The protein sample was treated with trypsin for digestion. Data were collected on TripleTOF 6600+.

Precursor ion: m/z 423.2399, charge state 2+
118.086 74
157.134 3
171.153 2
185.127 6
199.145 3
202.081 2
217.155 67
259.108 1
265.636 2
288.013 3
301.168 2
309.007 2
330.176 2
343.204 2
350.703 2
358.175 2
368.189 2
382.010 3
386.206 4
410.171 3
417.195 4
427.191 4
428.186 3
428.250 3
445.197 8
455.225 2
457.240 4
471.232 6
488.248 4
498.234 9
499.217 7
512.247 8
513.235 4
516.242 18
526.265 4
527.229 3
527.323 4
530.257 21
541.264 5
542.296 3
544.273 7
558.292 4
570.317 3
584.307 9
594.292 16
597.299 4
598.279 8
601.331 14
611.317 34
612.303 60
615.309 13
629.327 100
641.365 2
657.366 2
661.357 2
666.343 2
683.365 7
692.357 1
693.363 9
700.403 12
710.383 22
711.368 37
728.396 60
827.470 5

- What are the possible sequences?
  IASNSGVVV (98%)

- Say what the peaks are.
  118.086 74 y1
157.134 3 a2
171.153 2 ?
185.127 6 b2
199.145 3 y2-H2O
202.081 2 SN internal
217.155 67 y2
259.108 1 ?
265.636 2 ?
288.013 3 ?
301.168 2 ?
309.007 2 ?
330.176 2 ?
343.204 2 ?
350.703 2 ?
358.175 2 NSGV internal
368.189 2 b4-H2O
382.010 3 ?
386.206 4 b4
410.171 3 ?
417.195 4 ?
427.191 4 ?
428.186 3 ?
428.250 3 ?
445.197 8 ?
455.225 2 b5-H2O
457.240 4 ?
471.232 6 ?
488.248 4 ?
498.234 9 ?
499.217 7 ?
512.247 8 b6-H2O
513.235 4 b6-NH3
516.242 18 ?
526.265 4 ?
527.229 3 ?
527.323 4 ?
530.257 21 b6
541.264 5 ?
542.296 3 ?
544.273 7 ?
558.292 4 ?
570.317 3 ?
584.307 9 ?
594.292 16 ?
597.299 4 ?
598.279 8 ?
601.331 14 a7
611.317 34 b7-H2O
612.303 60 b7-NH3
615.309 13 ?
629.327 100 b7
641.365 2 ?
657.366 2 ?
661.357 2 y7
666.343 2 ?
683.365 7 ?
692.357 1 ?
693.363 9 ?
700.403 12 a8
710.383 22 b8-H2O
711.368 37 b8-NH3
728.396 60 b8
827.470 5 ?

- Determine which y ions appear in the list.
  y1, y2 and y7.

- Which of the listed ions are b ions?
  b2, b4, b6, b7 and b8.